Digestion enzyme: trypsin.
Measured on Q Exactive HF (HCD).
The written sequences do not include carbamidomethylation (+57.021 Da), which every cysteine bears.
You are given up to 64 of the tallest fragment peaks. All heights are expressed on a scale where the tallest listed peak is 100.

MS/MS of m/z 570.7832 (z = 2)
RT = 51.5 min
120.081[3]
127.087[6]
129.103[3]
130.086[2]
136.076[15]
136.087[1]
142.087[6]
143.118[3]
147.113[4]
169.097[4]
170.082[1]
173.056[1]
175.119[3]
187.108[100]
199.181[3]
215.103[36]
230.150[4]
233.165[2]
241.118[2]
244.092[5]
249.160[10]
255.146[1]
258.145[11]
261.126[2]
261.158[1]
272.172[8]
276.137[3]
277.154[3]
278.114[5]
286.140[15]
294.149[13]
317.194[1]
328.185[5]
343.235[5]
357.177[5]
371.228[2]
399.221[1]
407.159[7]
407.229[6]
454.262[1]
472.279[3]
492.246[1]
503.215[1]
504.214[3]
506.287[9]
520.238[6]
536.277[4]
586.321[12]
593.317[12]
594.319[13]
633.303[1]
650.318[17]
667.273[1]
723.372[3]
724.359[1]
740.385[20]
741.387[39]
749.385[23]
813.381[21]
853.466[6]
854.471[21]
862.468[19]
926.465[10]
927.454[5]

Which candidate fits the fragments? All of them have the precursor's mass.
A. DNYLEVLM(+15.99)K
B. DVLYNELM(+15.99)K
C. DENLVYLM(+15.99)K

B = DVLYNELM(+15.99)K.

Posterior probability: 0.99
Peak annotations:
m/z 187.108: a2
m/z 215.103: b2
m/z 749.385: y6-CH4SO
m/z 813.381: y6
m/z 862.468: y7-CH4SO
m/z 650.318: y5
m/z 136.076: immonium Y
m/z 294.149: y2
m/z 586.321: y5-CH4SO
m/z 249.160: internal LY-CO
m/z 926.465: y7
m/z 407.159: internal YNE
m/z 520.238: internal LYNE
m/z 407.229: y3
m/z 244.092: internal NE
m/z 328.185: b3
m/z 357.177: internal NEL
m/z 343.235: y3-CH4SO
m/z 278.114: internal YN
m/z 230.150: y2-CH4SO
m/z 536.277: y4
m/z 147.113: y1
m/z 129.103: y1-H2O
m/z 504.214: internal NELM(+15.99)
m/z 276.137: y2-H2O
m/z 472.279: y4-CH4SO
m/z 277.154: internal LY
m/z 130.086: y1-NH3
m/z 261.126: internal LM(+15.99)